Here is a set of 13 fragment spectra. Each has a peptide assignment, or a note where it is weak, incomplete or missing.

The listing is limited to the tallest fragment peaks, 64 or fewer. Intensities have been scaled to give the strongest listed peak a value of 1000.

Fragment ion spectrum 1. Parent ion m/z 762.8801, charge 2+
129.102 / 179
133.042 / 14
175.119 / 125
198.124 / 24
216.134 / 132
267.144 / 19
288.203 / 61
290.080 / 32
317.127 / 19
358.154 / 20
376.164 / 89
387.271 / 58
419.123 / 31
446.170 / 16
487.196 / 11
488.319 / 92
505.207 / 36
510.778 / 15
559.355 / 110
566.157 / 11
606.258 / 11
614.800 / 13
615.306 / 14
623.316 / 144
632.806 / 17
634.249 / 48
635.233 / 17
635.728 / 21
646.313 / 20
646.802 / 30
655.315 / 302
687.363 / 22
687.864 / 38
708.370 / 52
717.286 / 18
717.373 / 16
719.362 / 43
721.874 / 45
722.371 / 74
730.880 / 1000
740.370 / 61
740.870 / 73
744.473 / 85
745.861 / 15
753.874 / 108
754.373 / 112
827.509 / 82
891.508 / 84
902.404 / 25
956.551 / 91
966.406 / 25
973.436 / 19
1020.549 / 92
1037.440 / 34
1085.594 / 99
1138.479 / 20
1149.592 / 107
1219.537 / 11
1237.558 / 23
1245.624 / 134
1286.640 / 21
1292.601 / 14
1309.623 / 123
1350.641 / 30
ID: SKC[Carbamidomethyl]EEM[Oxidation]K[Carbamidomethyl]ATVIR (0.75); alternatively anything else (0.25)
Measured neutral mass: 1523.746 Da
Peak annotations:
ion	m/z
y1	175.119
y2	288.203
y3	387.271
y4	488.319
y5	559.355
y6	744.473
y7	891.508
y8	1020.549
y8^2	510.778
y9	1149.592
y10	1309.623
y10^2	655.315
y11^2	719.362
b2	216.134
b3	376.164
b4	505.207
b5	634.249
b7	966.406
b8	1037.440
b9	1138.479
b10	1237.558
b11	1350.641
y7-CH4SO	827.509
y8-CH4SO	956.551
y9-CH4SO	1085.594
y10-CH4SO	1245.624
y10-NH3	1292.601
y10-CH4SO^2	623.316
y10-H2O^2	646.313
y10-NH3^2	646.802
y11-CH4SO^2	687.363
b2-H2O	198.124
b3-H2O	358.154
b4-H2O	487.196
b6-CH4SO	717.286
b7-CH4SO	902.404
b8-CH4SO	973.436
b10-H2O	1219.537
b11-CH4SO	1286.640
a5	606.258
p-CH4SO^2	730.880
p-H2O^2	753.874
internal-C[Carbamidomethyl]E	290.080
internal-C[Carbamidomethyl]EE	419.123
internal-C[Carbamidomethyl]EEM[Oxidation]	566.157
imm(C(cam))	133.042
p-H2O^2 M+1	754.373

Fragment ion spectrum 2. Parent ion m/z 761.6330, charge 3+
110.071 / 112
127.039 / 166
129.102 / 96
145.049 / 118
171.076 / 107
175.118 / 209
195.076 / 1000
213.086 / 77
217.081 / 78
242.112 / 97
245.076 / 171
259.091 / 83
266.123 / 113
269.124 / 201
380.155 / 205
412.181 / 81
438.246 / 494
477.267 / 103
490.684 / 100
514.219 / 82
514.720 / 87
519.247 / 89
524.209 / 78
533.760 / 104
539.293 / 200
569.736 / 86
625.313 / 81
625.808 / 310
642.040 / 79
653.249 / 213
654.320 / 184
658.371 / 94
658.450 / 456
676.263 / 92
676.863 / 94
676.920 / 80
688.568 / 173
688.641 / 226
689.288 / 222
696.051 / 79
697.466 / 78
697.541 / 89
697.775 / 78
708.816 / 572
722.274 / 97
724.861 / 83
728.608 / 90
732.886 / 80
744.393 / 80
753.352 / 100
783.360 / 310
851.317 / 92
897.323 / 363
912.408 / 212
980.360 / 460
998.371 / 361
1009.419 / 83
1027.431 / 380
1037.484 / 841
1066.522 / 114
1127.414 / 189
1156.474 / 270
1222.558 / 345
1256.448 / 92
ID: HQEEESET[Formyl]EEDEEDTPGHK (0.55); alternatively HQEEES[Formyl]ETEEDEEDTPGHK (0.30); alternatively anything else (0.15)
Measured neutral mass: 2281.877 Da
Peak annotations for the leading candidate:
ion	m/z
y4	438.246
y5	539.293
y6	654.320
y7	783.360
y8	912.408
y9	1027.431
y9^2	514.219
y10	1156.474
b2	266.123
b4	524.209
b5	653.249
b8	998.371
b9	1127.414
b10	1256.448
y1-H2O	129.102
y9-H2O	1009.419
y10-H2O^2	569.736
b6-H2O	722.274
b7-H2O	851.317
b8-H2O	980.360
b8-H2O^2	490.684
imm(H)	110.071
y9^2 M+1	514.720

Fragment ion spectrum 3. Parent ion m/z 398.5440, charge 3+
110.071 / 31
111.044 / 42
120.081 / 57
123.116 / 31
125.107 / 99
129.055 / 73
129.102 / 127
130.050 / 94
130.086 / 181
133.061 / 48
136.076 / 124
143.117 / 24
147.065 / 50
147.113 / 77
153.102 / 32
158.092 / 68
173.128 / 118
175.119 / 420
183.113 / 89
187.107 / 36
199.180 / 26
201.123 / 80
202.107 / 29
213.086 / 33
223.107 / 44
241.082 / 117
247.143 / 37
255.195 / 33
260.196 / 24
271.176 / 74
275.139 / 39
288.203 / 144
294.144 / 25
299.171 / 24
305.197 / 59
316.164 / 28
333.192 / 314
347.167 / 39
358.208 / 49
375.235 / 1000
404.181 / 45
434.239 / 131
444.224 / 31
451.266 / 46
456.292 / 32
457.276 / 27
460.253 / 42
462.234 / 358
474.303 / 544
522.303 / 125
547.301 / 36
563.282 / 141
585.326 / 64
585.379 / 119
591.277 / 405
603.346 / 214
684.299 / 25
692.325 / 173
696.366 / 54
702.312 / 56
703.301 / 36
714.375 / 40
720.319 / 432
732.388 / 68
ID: [Formyl]-AKYAEEVSLR (0.70); alternatively anything else (0.30)
Measured neutral mass: 1192.610 Da
Peak annotations:
ion	m/z
y1	175.119
y2	288.203
y3	375.235
y4	474.303
y5	603.346
y6	732.388
b4	462.234
b5	591.277
b6	720.319
y1-NH3	158.092
y2-NH3	271.176
y3-NH3	358.208
y4-H2O	456.292
y4-NH3	457.276
y6-H2O	714.375
b4-H2O	444.224
b4-NH3^2	223.107
b6-H2O	702.312
a4	434.239
a5	563.282
a6	692.325
internal-SL-CO	173.128
internal-SL-H2O	183.113
internal-VS	187.107
internal-SL	201.123
imm(Y)	136.076

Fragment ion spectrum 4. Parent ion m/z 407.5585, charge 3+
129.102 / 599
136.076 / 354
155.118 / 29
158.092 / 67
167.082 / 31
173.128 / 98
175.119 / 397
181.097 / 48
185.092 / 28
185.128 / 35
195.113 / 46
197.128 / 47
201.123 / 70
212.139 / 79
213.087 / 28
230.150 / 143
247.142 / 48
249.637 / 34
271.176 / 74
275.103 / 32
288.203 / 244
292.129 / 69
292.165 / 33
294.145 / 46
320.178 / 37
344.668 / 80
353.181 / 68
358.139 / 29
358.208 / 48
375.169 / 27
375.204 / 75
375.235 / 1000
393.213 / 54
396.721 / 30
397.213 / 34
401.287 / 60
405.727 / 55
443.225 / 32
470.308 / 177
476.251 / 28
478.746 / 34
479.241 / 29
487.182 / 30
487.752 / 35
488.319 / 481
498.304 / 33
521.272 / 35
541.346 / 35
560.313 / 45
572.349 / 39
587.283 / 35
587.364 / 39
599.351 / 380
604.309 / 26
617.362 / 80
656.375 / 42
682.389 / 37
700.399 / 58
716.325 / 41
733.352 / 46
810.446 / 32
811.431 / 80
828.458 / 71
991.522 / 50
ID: TKYQT[Dehydrated]ELSLR (0.85); alternatively anything else (0.15)
Modifications: dehydration on T5; Chemical formula: C54H89N15O17; Precursor mass error: -2.0 ppm; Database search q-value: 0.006; Measured neutral mass: 1219.654 Da
Peak annotations:
ion	m/z
y1	175.119
y2	288.203
y3	375.235
y4	488.319
y5	617.362
y6	700.399
y7	828.458
y8	991.522
y9^2	560.313
b2	230.150
b3	393.213
b4	521.272
b5	604.309
b6	733.352
y1-NH3	158.092
y2-NH3	271.176
y3-NH3	358.208
y4-H2O	470.308
y5-H2O	599.351
y6-H2O	682.389
y7-H2O	810.446
y7-NH3	811.431
y7-H2O^2	405.727
y8-NH3^2	487.752
b2-H2O	212.139
b3-H2O	375.204
b5-NH3	587.283
b5-NH3^2	294.145
b6-NH3	716.325
internal-LS-CO	173.128
internal-T[Dehydrated]E-CO	185.092
internal-LS	201.123
internal-T[Dehydrated]E	213.087
internal-YQ	292.129
internal-KY	292.165
internal-YQT[Dehydrated]	375.169
imm(Y)	136.076

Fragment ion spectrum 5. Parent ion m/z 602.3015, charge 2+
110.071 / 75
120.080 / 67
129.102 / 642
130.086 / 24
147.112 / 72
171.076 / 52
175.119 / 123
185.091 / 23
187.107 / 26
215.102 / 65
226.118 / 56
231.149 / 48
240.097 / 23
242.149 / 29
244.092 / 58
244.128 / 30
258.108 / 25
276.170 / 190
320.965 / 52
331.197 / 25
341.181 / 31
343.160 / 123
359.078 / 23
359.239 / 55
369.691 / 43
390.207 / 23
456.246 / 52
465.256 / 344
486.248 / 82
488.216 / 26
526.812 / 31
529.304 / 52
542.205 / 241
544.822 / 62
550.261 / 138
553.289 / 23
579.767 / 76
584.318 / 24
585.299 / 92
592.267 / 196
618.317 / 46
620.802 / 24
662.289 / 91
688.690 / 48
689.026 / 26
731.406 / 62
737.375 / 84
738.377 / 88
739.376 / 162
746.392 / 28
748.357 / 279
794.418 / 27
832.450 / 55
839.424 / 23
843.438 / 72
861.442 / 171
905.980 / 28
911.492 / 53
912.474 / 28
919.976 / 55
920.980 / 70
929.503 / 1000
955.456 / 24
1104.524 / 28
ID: VDQLK[Formyl]SDQSR (0.90)
Modifications: formylation on K5; Chemical formula: C48H82N16O20; Precursor mass error: -0.6 ppm; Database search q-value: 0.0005; Measured neutral mass: 1202.588 Da
Peak annotations:
ion	m/z
y1	175.119
y3	390.207
y5	592.267
y6	748.357
y7	861.442
y9	1104.524
b2	215.102
b3	343.160
b4	456.246
y8-H2O^2	486.248
b6-H2O^2	341.181
a2	187.107

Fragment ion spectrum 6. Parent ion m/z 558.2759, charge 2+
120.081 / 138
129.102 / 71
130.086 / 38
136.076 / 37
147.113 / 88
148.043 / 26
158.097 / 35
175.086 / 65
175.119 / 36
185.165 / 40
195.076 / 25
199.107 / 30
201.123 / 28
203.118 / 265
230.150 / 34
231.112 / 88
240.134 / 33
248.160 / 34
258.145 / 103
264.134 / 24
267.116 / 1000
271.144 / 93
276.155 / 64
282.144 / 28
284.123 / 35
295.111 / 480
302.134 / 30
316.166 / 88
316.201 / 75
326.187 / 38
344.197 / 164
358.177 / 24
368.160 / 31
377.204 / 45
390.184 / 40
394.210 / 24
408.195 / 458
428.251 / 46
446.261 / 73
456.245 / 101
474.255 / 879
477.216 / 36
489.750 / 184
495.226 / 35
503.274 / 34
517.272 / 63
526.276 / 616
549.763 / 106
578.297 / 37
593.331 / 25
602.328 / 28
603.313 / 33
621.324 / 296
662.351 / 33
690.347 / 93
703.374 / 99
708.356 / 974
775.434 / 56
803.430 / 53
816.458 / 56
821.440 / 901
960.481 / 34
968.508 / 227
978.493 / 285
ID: M[Oxidation]FLSFPTT[Formyl]K (0.60); alternatively M[Oxidation]FLSFPT[Formyl]TK (0.30)
Measured neutral mass: 1114.537 Da
Peak annotations for the leading candidate:
ion	m/z
y1	147.113
y2	276.155
y3	377.204
y4	474.255
y5	621.324
y6	708.356
y7	821.440
y8	968.508
b2	295.111
b3	408.195
b4	495.226
y1-H2O	129.102
y1-NH3	130.086
y2-H2O	258.145
y4-H2O	456.245
y5-H2O	603.313
y6-H2O	690.347
y7-H2O	803.430
b2-CH4SO	231.112
b3-CH4SO	344.197
b3-H2O	390.184
b4-H2O	477.216
b5-CH4SO	578.297
a2	267.116
p-CH4SO^2	526.276
p-NH3^2	549.763
internal-PT	199.107
internal-LS	201.123
imm(F)	120.081

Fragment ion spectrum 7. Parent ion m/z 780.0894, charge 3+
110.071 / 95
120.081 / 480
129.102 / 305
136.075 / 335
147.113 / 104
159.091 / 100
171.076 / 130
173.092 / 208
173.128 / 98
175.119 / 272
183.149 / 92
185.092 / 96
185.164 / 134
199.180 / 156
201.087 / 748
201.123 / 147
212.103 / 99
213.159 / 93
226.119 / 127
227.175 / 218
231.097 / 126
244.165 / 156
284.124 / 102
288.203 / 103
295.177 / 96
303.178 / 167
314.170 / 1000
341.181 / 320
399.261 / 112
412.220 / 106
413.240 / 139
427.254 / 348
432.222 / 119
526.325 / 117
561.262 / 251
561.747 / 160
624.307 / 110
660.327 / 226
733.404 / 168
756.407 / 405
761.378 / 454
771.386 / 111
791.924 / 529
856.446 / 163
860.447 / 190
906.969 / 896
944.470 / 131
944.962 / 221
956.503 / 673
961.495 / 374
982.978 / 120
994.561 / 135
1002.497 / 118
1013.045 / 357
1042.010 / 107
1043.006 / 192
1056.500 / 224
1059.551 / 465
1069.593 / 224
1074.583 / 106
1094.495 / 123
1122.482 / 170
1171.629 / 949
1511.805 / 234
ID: AELLVTEAPS[Formyl]KPITVTVEEQR (0.90)
Modifications: formylation on S10; Chemical formula: C102H172N26O36; Precursor mass error: +1.5 ppm; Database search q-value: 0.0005; Measured neutral mass: 2337.246 Da
Peak annotations:
ion	m/z
y1	175.119
y2	303.178
y3	432.222
y4	561.262
y5	660.327
y6	761.378
y7	860.447
y8	961.495
y9	1074.583
y10	1171.629
y13	1511.805
y14^2	791.924
y15^2	856.446
y16^2	906.969
y17^2	956.503
y18^2	1013.045
y19^2	1069.593
b2	201.087
b3	314.170
b4	427.254
b5	526.325
b7	756.407
y8-NH3	944.470
a2	173.092
a4	399.261
internal-VT-CO	173.128
internal-LV-CO	185.164
internal-LL-CO	199.180
internal-VT	201.123
internal-LV	213.159
internal-LL	227.175
internal-TE	231.097
internal-APS[Formyl]	284.124
internal-PS[Formyl]K	341.181
internal-APS[Formyl]K	412.220

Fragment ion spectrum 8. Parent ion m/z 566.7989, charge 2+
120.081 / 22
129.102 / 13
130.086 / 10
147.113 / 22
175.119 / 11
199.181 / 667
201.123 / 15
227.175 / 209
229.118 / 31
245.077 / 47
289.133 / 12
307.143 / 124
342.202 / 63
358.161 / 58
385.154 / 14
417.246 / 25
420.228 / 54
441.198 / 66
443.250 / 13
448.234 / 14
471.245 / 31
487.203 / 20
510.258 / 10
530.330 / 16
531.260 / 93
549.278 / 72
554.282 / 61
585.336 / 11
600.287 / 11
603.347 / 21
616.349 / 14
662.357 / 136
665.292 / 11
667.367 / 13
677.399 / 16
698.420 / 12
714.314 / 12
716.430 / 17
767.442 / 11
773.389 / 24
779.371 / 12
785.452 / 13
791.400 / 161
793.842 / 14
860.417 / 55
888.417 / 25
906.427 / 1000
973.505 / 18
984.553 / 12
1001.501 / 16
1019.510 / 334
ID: ILDELT[Formyl]LC[Carbamidomethyl]K (0.90)
Modifications: formylation on T6 and carbamidomethylation on C8; Chemical formula: C49H85N11O17S; Precursor mass error: -1.2 ppm; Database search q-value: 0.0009; Measured neutral mass: 1131.583 Da
Peak annotations:
ion	m/z
y1	147.113
y2	307.143
y3	420.228
y5	662.357
y6	791.400
y7	906.427
y8	1019.510
y8^2	510.258
b2	227.175
b3	342.202
b4	471.245
y1-H2O	129.102
y1-NH3	130.086
y2-H2O	289.133
y4-H2O	531.260
y6-H2O	773.389
y7-H2O	888.417
y8-H2O	1001.501
a2	199.181
a4	443.250
internal-LD-CO	201.123
internal-LD	229.118
internal-DE	245.077
internal-LDE	358.161
internal-DELT[Formyl]	487.203

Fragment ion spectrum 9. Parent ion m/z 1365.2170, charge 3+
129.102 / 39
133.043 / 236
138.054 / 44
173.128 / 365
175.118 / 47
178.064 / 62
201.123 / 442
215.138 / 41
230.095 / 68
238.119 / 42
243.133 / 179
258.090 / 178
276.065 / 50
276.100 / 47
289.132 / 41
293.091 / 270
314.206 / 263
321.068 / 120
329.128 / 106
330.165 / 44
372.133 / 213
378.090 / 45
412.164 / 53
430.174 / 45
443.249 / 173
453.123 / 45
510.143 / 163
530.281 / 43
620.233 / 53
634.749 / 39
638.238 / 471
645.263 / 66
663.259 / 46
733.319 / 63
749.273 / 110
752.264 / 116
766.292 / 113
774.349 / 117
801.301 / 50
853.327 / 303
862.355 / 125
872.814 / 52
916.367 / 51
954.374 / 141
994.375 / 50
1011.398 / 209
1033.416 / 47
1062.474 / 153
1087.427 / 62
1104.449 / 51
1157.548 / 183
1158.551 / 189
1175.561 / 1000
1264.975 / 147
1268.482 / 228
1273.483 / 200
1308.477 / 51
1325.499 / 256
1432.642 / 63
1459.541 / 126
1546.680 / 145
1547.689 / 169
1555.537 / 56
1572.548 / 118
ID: SLLESEDC[Carbamidomethyl]KLPC[Carbamidomethyl]N[Deamidated]PC[Carbamidomethyl]ATTNASGNSC[Carbamidomethyl]GPC[Carbamidomethyl]GTSQKGC[Carbamidomethyl]C[Carbamidomethyl]N picked at isotope +1 (0.35); alternatively SLLESEDC[Carbamidomethyl]KLPC[Carbamidomethyl]NPC[Carbamidomethyl]ATTNASGN[Deamidated]SC[Carbamidomethyl]GPC[Carbamidomethyl]GTSQKGC[Carbamidomethyl]C[Carbamidomethyl]N picked at isotope +1 (0.25); alternatively SLLESEDC[Carbamidomethyl]KLPC[Carbamidomethyl]NPC[Carbamidomethyl]ATTNASGNSC[Carbamidomethyl]GPC[Carbamidomethyl]GTSQKGC[Carbamidomethyl]C[Carbamidomethyl]N picked at isotope +2 (0.15); alternatively SLLESEDC[Carbamidomethyl]KLPC[Carbamidomethyl]NPC[Carbamidomethyl]ATTN[Deamidated]ASGNSC[Carbamidomethyl]GPC[Carbamidomethyl]GTSQKGC[Carbamidomethyl]C[Carbamidomethyl]N picked at isotope +1 (0.15)
Measured neutral mass: 4092.629 Da (M+1 peak)
Peak annotations for the leading candidate:
ion	m/z
y2	293.091
y3	453.123
y4	510.143
y5	638.238
y6	766.292
y7	853.327
y8	954.374
y9	1011.398
y11	1268.482
y11^2	634.749
y12	1325.499
y12^2	663.259
y14	1572.548
y24^2	1273.483
y27^2	1459.541
b2	201.123
b3	314.206
b4	443.249
b5	530.281
b7	774.349
b9	1062.474
b10	1175.561
b12	1432.642
y2-NH3	276.065
y6-NH3	749.273
y9-NH3	994.375
y12-NH3	1308.477
y14-NH3	1555.537
y24-NH3^2	1264.975
b8-H2O	916.367
b10-H2O	1157.548
a2	173.128
internal-LE-CO	215.138
internal-PC[Carbamidomethyl]-CO	230.095
internal-LE	243.133
internal-PC[Carbamidomethyl]	258.090
internal-C[Carbamidomethyl]K	289.132
internal-C[Carbamidomethyl]C[Carbamidomethyl]	321.068
internal-PC[Carbamidomethyl]A	329.128
internal-LES	330.165
internal-GPC[Carbamidomethyl]G	372.133
internal-GC[Carbamidomethyl]C[Carbamidomethyl]	378.090
internal-PC[Carbamidomethyl]AT	430.174
internal-PC[Carbamidomethyl]ATTN	645.263
imm(C(cam))	133.043
b10-H2O M+1	1158.551

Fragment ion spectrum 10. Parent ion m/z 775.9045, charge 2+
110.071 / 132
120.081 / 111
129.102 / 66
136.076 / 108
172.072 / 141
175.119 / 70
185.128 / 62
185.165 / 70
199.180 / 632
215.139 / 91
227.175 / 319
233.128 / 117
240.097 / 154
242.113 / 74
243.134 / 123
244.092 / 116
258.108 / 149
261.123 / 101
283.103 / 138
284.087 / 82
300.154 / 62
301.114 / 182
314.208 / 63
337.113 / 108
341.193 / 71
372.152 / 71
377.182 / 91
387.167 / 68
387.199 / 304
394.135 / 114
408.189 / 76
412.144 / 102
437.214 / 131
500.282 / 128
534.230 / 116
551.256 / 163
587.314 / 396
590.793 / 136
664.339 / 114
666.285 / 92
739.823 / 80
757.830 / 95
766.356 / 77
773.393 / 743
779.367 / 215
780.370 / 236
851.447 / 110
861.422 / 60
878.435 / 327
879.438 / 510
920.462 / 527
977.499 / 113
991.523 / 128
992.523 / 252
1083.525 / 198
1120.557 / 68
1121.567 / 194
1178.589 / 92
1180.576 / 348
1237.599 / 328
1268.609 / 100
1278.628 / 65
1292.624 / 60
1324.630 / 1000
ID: LLSGPYFWSLPS[Formyl]R (0.85); alternatively anything else (0.15)
Modifications: formylation on S12; Chemical formula: C75H107N17O19; Precursor mass error: +1.0 ppm; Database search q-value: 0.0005; Measured neutral mass: 1549.794 Da
Peak annotations:
ion	m/z
y1	175.119
y3	387.199
y4	500.282
y5	587.314
y6	773.393
y7	920.462
y8	1083.525
y9	1180.576
y9^2	590.793
y10	1237.599
y11	1324.630
b2	227.175
b3	314.208
a2	199.180
internal-PY-CO	233.128
internal-SGP	242.113
internal-PY	261.123
internal-PYF	408.189
imm(F)	120.081
imm(Y)	136.076

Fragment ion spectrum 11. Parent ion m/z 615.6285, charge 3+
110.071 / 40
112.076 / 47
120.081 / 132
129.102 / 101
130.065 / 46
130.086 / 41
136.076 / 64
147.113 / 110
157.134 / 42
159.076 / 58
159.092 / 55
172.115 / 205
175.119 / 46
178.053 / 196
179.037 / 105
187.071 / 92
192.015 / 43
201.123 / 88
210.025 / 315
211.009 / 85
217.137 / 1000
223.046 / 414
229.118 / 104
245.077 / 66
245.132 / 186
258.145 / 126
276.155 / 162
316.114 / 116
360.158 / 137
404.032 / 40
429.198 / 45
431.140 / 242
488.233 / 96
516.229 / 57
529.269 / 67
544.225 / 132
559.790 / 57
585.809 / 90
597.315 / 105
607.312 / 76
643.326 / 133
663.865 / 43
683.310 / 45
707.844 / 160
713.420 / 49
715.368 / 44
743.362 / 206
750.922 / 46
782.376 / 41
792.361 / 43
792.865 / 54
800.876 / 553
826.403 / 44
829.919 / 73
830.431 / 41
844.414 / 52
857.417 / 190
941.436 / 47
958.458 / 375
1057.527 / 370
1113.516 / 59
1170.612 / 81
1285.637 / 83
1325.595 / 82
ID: MLDAEDIVNT[Formyl]ARPDEK (0.90)
Modifications: formylation on T10; Chemical formula: C76H125N21O30S; Precursor mass error: +0.8 ppm; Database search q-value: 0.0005; Measured neutral mass: 1843.864 Da
Peak annotations:
ion	m/z
y1	147.113
y2	276.155
y4	488.233
y6	715.368
y7	844.414
y8	958.458
y9	1057.527
y9^2	529.269
y10	1170.612
y10^2	585.809
y11	1285.637
y11^2	643.326
y12^2	707.844
y13^2	743.362
y14^2	800.876
y15^2	857.417
b2	245.132
b3	360.158
y1-H2O	129.102
y1-NH3	130.086
y2-H2O	258.145
y7-H2O	826.403
y8-NH3	941.436
y14-NH3^2	792.361
a2	217.137
internal-DA-CO	159.076
internal-DA	187.071
internal-LD-CO	201.123
internal-LD	229.118
internal-ED	245.077
internal-DAE	316.114
internal-LDAE	429.198
internal-DAED	431.140
y14-NH3^2 M+1	792.865

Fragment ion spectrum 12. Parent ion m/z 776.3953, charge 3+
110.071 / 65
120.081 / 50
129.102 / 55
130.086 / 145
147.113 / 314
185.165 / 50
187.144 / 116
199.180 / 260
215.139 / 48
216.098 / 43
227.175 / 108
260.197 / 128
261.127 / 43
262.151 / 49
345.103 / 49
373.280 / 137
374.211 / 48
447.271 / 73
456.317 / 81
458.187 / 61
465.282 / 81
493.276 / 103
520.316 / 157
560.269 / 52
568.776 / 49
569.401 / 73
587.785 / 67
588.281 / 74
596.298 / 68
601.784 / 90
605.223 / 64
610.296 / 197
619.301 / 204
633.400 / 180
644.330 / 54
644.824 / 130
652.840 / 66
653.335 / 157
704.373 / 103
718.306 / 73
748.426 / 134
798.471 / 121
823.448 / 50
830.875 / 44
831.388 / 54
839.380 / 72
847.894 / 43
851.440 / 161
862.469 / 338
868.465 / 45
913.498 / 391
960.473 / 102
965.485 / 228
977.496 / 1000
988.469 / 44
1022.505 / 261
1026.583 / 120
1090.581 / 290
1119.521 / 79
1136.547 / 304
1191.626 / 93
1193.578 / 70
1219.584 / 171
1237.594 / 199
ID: IIT[Formyl]HPNFNGNTLDNDIM[Oxidation]LIK (0.65); alternatively anything else (0.35)
Measured neutral mass: 2326.164 Da
Peak annotations:
ion	m/z
y1	147.113
y2	260.197
y3	373.280
y3^2	187.144
y4	520.316
y5	633.400
y6	748.426
y7	862.469
y8	977.496
y9	1090.581
y10	1191.626
y11^2	653.335
b2	227.175
b4	493.276
b6	704.373
b7	851.440
b8	965.485
b9	1022.505
b10	1136.547
b10^2	568.776
b11	1237.594
b11^2	619.301
b15^2	847.894
y1-H2O	129.102
y1-NH3	130.086
y4-CH4SO	456.317
y5-CH4SO	569.401
y7-CH4SO	798.471
y8-CH4SO	913.498
y8-NH3	960.473
y9-CH4SO	1026.583
y11-H2O^2	644.330
y11-NH3^2	644.824
b10-NH3	1119.521
b10-NH3^2	560.269
b11-H2O	1219.584
b11-H2O^2	610.296
b15-NH3^2	839.380
a2	199.180
a4	465.282
a7	823.448
internal-TL	215.139
internal-NT	216.098
internal-IM[Oxidation]	261.127
internal-DND	345.103
internal-IM[Oxidation]L	374.211
internal-LDND	458.187
imm(H)	110.071
imm(F)	120.081

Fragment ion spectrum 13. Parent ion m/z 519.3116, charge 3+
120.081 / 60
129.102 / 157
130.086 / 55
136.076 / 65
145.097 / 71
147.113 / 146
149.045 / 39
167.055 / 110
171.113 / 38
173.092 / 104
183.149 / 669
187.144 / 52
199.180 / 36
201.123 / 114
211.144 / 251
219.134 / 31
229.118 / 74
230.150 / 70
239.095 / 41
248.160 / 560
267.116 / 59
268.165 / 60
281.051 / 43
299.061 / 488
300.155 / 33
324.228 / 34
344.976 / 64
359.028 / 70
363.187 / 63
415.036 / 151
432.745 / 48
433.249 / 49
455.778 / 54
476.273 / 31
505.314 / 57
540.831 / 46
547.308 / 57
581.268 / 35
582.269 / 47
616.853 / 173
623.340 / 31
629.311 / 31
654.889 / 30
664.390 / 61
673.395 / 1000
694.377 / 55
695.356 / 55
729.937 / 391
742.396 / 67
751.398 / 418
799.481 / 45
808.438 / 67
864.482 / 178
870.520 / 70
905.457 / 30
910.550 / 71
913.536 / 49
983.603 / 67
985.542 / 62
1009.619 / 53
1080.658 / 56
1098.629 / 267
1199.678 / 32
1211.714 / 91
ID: PILYRPVAVALDTK (0.99)
Modifications: none; Chemical formula: C73H122N18O19; Precursor mass error: -0.3 ppm; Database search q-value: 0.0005; Measured neutral mass: 1554.913 Da
Peak annotations:
ion	m/z
y1	147.113
y2	248.160
y3	363.187
y4	476.273
y5	547.308
y9	913.536
y11^2	616.853
y12^2	673.395
y13^2	729.937
b2	211.144
b3	324.228
b8	910.550
b8^2	455.778
b9	1009.619
b9^2	505.314
b10	1080.658
b10^2	540.831
b12^2	654.889
y1-H2O	129.102
y1-NH3	130.086
y2-H2O	230.150
y3-H2O^2	173.092
y12-H2O^2	664.390
a2	183.149
internal-VA	171.113
internal-LD-CO	201.123
internal-LD	229.118
internal-PVA	268.165
internal-ALD	300.155
imm(Y)	136.076

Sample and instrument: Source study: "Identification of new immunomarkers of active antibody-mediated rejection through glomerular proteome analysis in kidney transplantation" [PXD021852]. The sample analysed here came from Homo sapiens. The sample was digested using trypsin. The peptides were measured on Orbitrap Fusion Lumos.